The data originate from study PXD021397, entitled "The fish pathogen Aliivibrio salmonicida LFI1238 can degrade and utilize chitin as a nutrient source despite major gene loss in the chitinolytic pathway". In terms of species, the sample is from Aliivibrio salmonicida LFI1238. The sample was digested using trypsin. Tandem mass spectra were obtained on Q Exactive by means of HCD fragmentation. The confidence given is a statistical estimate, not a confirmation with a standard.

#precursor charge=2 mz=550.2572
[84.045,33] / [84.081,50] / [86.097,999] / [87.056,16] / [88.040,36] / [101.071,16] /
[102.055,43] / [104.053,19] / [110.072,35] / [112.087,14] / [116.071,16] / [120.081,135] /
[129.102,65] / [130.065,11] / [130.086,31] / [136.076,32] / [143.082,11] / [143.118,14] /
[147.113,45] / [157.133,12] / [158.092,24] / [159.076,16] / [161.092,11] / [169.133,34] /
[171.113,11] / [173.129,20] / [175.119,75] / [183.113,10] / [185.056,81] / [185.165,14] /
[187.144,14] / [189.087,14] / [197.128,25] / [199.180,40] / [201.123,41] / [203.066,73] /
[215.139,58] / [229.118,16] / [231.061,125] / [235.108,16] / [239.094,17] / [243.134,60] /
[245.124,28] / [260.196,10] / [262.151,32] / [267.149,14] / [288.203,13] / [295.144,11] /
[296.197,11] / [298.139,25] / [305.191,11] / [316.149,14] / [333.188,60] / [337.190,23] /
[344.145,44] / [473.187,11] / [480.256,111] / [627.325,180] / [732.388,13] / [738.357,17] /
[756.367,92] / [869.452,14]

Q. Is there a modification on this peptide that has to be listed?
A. Nope.

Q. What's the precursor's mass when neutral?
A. 1098.500 Da [(m/z − 1.00728) × 2].

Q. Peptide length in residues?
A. Residue count: 9.

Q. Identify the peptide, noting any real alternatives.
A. DDLEFFASR
Match confidence: very strong
Could also be: -

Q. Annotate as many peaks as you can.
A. 84.045 (immonium E-H2O), 86.097 (immonium L/I), 88.040 (a1), 102.055 (immonium E), 112.087 (immonium R-NH3), 120.081 (immonium F), 158.092 (y1-NH3), 159.076 (internal-AS), 175.119 (y1), 201.123 (internal-DL-CO), 203.066 (a2), 215.139 (internal-LE-CO), 229.118 (internal-DL), 231.061 (b2), 243.134 (internal-LE), 245.124 (y2-NH3), 262.151 (y2), 267.149 (internal-FF-CO), 295.144 (internal-FF), 316.149 (a3), 333.188 (y3), 344.145 (b3), 473.187 (b4), 480.256 (y4), 627.325 (y5), 738.357 (y6-H2O), 756.367 (y6), 869.452 (y7)

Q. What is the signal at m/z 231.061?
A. The identity of the m/z 231.061 peak is b2: the first 2 residues (DD), charge 1+.